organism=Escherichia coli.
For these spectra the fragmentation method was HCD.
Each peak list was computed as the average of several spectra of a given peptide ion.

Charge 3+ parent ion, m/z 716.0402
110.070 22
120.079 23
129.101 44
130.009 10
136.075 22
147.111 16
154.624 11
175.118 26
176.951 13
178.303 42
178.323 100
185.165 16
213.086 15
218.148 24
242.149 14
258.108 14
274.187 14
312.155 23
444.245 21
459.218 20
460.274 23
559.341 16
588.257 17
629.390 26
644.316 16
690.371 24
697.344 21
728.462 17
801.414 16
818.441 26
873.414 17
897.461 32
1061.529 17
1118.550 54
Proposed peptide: SDKLVGDLSIGDQQMVEIAK
Estimated probability: 0.90
Chemical formula: C91H156N24O33S
Cleavages seen: 9 of 19
Protein match: Ribose import ATP-binding protein RbsA (rbsA, P04983)
Position in protein: 135-154
Taxon: Escherichia coli
Order not shown by the fragments: S1-L4, V5-I10, D12-Q13, E17-I18
Ions assigned: 129.101 -> y1-H2O | 147.111 -> y1 | 218.148 -> y2 | 444.245 -> b4 | 460.274 -> y4 | 559.341 -> y5 | 690.371 -> y6 | 697.344 -> b7-H2O | 801.414 -> y7-NH3 | 818.441 -> y7 | 897.461 -> b9-H2O | 1061.529 -> y9 | 1118.550 -> y10